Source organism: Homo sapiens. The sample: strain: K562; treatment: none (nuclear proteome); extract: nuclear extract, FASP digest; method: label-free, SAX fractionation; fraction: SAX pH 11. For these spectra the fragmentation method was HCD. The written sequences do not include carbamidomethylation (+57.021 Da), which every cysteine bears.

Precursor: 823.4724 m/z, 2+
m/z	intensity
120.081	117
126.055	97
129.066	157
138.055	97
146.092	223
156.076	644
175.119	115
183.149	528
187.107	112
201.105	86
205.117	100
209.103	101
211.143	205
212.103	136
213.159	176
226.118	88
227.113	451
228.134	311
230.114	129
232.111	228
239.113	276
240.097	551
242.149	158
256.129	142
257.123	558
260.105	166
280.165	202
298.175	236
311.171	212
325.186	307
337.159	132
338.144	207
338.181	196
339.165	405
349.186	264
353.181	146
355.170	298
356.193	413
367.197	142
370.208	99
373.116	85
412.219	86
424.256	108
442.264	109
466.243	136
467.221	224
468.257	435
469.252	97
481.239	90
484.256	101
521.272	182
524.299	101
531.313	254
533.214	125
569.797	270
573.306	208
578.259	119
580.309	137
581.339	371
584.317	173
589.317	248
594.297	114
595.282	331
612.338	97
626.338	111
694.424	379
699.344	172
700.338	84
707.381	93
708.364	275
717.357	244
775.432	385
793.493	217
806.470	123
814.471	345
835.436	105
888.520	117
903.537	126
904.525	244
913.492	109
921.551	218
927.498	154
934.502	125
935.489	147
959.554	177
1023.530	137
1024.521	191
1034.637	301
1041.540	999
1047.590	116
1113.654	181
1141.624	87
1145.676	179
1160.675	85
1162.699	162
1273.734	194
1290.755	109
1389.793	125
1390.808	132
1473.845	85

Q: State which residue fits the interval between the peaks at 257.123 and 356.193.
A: Gap 99.070: valine (V), residue mass 99.068.

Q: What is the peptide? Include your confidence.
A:
1. QQVQQLQVLLLQAH	almost certain

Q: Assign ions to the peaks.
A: 156.076 = y(1), 209.103 = y(2)-H2O, 213.159 = internal VL, 227.113 = y(2), 228.134 = internal QV, 239.113 = b(2)-H2O, 240.097 = b(2)-NH3, 242.149 = internal QL, 257.123 = b(2), 337.159 = y(3)-H2O, 338.144 = y(3)-NH3, 338.181 = b(3)-H2O, 339.165 = b(3)-NH3, 355.170 = y(3), 356.193 = b(3), 370.208 = internal QQL, 466.243 = b(4)-H2O, 467.221 = b(4)-NH3, 468.257 = y(4), 484.256 = b(4), 581.339 = y(5), 594.297 = b(5)-H2O, 595.282 = b(5)-NH3, 694.424 = y(6), 707.381 = b(6)-H2O, 708.364 = b(6)-NH3, 793.493 = y(7), 814.471 = parent-H2O(2+), 835.436 = b(7)-H2O, 904.525 = y(8)-NH3, 921.551 = y(8), 934.502 = b(8)-H2O, 935.489 = b(8)-NH3, 1034.637 = y(9), 1047.590 = b(9)-H2O, 1145.676 = y(10)-NH3, 1160.675 = b(10)-H2O, 1162.699 = y(10), 1273.734 = y(11)-NH3, 1290.755 = y(11), 1473.845 = b(13)-NH3